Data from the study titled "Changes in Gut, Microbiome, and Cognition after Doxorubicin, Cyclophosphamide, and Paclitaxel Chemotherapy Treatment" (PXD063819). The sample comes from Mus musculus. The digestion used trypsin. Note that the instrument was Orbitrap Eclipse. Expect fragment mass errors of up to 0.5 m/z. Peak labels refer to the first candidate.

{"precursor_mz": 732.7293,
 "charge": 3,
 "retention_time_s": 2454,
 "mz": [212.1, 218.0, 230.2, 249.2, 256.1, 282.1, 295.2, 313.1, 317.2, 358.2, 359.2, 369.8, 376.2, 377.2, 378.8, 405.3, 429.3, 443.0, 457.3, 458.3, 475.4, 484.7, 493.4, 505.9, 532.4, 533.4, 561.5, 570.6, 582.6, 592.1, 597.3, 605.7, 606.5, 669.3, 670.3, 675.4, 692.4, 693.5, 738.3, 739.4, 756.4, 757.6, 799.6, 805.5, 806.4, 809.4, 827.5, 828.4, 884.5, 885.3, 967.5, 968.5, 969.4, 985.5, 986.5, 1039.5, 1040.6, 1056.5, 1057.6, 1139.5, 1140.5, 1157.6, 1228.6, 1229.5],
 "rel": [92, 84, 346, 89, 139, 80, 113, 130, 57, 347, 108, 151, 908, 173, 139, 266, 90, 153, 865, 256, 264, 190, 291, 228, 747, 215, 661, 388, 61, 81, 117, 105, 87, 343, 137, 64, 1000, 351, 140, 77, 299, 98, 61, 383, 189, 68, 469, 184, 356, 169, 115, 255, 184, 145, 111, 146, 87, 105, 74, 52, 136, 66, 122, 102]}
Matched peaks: 358.2 (b1), 376.2 (y1), 377.2 (y1 M+1), 429.3 (a2), 457.3 (b2), 475.4 (y2), 493.4 (b8 2+), 532.4 (y3), 533.4 (y3 M+1), 570.6 (b10-H2O 2+ or y8 2+), 597.3 (y9-H2O 2+), 669.3 (b4), 670.3 (b4 M+1), 675.4 (y4-NH3), 692.4 (y4), 693.5 (y4 M+1), 738.3 (b5-H2O), 756.4 (b5), 757.6 (b5 M+1), 799.6 (a6), 805.5 (y5), 806.4 (y5 M+1), 809.4 (b6-H2O), 827.5 (b6), 828.4 (b6 M+1), 884.5 (b7), 885.3 (b7 M+1), 967.5 (b8-H2O), 968.5 (y6), 969.4 (y6 M+1), 985.5 (b8), 986.5 (b8 M+1), 1039.5 (y7), 1040.6 (y7 M+1), 1056.5 (b9), 1057.6 (b9 M+1), 1139.5 (b10-H2O), 1140.5 (y8 or b10-NH3), 1157.6 (b10), 1228.6 (b11), 1229.5 (b11 M+1)
Sequences that fit:
1. [TMT6plex]-QVPDSAGTATAYLC[Carbamidomethyl]GVK[TMT6plex]: near certain, 99%
PTMs: a TMT 6/10/11-plex tag on the N-terminus, carbamidomethylation on C14 and a TMT 6/10/11-plex tag on K17
Molecular formula: C90[13C]8H160N22[15N]2O30S
Theoretical neutral mass: 2195.1662 Da
Matched intensity: 74%
Bond coverage: 15 of 16
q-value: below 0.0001
Observed mass: 2195.166 Da
Residues the ladder does not order: P3-D4